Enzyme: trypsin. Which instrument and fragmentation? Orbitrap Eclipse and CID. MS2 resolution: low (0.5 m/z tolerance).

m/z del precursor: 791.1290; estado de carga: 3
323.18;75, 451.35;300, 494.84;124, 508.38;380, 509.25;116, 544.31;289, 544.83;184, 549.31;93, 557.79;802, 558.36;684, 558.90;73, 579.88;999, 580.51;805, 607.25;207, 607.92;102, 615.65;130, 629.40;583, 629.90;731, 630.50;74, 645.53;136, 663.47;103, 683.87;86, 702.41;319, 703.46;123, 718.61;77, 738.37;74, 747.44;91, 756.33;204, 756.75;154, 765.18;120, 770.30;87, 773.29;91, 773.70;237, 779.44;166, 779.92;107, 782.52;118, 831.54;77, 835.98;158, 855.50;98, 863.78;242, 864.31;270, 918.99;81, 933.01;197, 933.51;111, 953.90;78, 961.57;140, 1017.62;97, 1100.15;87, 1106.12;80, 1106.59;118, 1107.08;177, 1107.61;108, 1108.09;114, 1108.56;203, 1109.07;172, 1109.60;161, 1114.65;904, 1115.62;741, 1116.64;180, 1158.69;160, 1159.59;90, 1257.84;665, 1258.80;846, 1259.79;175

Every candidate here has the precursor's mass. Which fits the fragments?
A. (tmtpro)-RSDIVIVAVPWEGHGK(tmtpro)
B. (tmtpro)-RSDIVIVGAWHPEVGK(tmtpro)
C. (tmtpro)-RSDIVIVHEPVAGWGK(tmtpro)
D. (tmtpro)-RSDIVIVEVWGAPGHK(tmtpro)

(tmtpro)-RSDIVIVAVPWEGHGK(tmtpro), listed as A.

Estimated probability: 0.99
Explained peaks: b8(2+) 579.88, y7 1114.65, y7(2+) 557.79, y7 M+1 1115.62, b9 1257.84, b9(2+) 629.40, y2 508.38, y4 702.41, y1 451.35, b7(2+) 544.31, b13(2+) 864.31, y8(2+) 607.25, b14(2+) 933.01, b8 1158.69, b12(2+) 835.98, y3 645.53, b6(2+) 494.84, y4 M+1 703.46, y2 M+1 509.25, b3 663.47, y6 1017.62, b8 M+1 1159.59, y5 831.54